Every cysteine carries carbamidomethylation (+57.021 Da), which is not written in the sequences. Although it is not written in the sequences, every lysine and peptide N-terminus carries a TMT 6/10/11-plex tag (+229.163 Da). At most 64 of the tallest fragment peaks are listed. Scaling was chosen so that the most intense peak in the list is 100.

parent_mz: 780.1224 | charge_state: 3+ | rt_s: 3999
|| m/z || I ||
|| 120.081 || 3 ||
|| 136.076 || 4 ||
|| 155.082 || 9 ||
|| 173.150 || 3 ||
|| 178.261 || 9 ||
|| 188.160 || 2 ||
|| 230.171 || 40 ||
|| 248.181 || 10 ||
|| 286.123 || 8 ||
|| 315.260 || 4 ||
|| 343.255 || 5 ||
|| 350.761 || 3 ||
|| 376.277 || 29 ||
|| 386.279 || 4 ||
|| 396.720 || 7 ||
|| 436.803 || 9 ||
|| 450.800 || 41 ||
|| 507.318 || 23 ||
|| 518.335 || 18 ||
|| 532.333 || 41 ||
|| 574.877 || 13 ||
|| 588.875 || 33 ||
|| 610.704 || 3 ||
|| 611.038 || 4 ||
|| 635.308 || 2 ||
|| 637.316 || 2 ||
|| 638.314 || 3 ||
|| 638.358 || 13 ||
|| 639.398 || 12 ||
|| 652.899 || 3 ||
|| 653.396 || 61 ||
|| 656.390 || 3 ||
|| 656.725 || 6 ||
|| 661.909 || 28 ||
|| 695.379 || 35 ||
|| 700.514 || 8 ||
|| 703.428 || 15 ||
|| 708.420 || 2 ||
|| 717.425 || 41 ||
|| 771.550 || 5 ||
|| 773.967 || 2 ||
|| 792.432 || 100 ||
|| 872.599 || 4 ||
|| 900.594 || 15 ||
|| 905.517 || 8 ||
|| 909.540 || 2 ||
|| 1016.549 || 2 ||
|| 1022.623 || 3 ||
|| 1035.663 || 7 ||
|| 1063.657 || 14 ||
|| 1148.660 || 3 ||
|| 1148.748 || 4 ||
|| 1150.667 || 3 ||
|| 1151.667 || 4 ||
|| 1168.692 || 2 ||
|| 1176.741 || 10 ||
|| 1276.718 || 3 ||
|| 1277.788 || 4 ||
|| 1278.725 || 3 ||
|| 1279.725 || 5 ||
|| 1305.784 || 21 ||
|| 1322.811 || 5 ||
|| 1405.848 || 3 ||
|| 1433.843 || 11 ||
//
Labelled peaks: 376.277 y1; 507.318 y2; 638.358 y3; 695.379 y4; 792.432 y5; 396.720 y5 2+; 905.517 y6; 343.255 b1; 700.514 b2; 350.761 b2 2+; 771.550 b3; 386.279 b3 2+; 900.594 b4; 450.800 b4 2+; 1063.657 b5; 532.333 b5 2+; 1176.741 b6; 588.875 b6 2+; 1305.784 b7; 653.396 b7 2+; 1433.843 b8; 717.425 b8 2+; 773.967 b9 2+; 1016.549 y7-NH3; 708.420 b8-H2O 2+; 315.260 a1; 872.599 a4; 1035.663 a5; 1148.748 a6; 1277.788 a7; 1405.848 a8; 155.082 int. PG; 286.123 int. PGM; 136.076 Imm-Y; 230.171 tag ion
Sequence: LKAEYLEQLPGMMK, probability 99%
Modifications: only the fixed ones
Precursor error: +1.9 ppm
Backbone bonds with an ion: 13 of 13
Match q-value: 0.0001
Measured neutral mass: 2337.345 Da
Order taken from the database: none

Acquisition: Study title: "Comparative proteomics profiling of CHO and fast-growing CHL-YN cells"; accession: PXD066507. The sample derives from Cricetulus griseus. Enzymatic digestion was performed using trypsin. Fragmentation: HCD; instrument: Orbitrap Fusion Lumos.